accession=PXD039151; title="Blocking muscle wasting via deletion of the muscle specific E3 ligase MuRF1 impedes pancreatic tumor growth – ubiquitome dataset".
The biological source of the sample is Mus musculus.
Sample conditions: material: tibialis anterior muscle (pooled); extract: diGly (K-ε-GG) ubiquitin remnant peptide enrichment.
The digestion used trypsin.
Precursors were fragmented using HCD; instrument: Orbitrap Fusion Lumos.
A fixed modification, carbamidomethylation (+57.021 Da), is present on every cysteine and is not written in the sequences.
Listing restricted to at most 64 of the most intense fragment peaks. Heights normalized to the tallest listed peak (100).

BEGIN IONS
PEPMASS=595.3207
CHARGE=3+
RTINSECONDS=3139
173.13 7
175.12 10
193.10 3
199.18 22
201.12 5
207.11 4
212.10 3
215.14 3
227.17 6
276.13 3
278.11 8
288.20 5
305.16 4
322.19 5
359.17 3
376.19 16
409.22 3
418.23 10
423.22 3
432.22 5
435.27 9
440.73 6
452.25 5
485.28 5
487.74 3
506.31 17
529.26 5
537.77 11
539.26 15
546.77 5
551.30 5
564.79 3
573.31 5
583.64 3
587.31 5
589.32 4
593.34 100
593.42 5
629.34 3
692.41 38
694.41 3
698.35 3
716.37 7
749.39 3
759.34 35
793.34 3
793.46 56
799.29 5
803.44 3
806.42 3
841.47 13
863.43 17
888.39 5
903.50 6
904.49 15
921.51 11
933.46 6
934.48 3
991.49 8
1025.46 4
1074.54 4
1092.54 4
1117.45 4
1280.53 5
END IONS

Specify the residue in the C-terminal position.
That is arginine (R).

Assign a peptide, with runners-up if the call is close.
1. K[+114.0429]K[+114.0429]GSSFQTVSALFR - probable

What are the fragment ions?
593.34 y5
793.46 y7
692.41 y6
506.31 y4
863.43 b6
904.49 y8-NH3
921.51 y8
537.77 b8-H2O(2+)
175.12 y1
435.27 y3
991.49 b7
716.37 b5
173.13 internal-TV-CO
903.50 y8-H2O
485.28 b2
201.12 internal-TV
587.31 b9-H2O(2+)
546.77 b8(2+)
322.19 y2
452.25 y8-H2O(2+)
432.22 b6(2+)
1074.54 b8-H2O
589.32 parent-H2O(3+)
1092.54 b8
305.16 y2-NH3
629.34 b4
276.13 internal-FQ
698.35 b5-H2O
487.74 b7-NH3(2+)
423.22 b6-H2O(2+)

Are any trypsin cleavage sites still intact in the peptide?
No missed cleavages.

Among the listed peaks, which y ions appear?
y1, y2, y3, y4, y5, y6, y7 and y8.

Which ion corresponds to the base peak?
Identity of m/z 593.34: y5 - the last 5 residues (SALFR), charge 1+.

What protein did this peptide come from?
Myosin-2 (Myh2, G3UW82), residues 646 to 659; the same sequence is also encoded elsewhere (other genes: 4).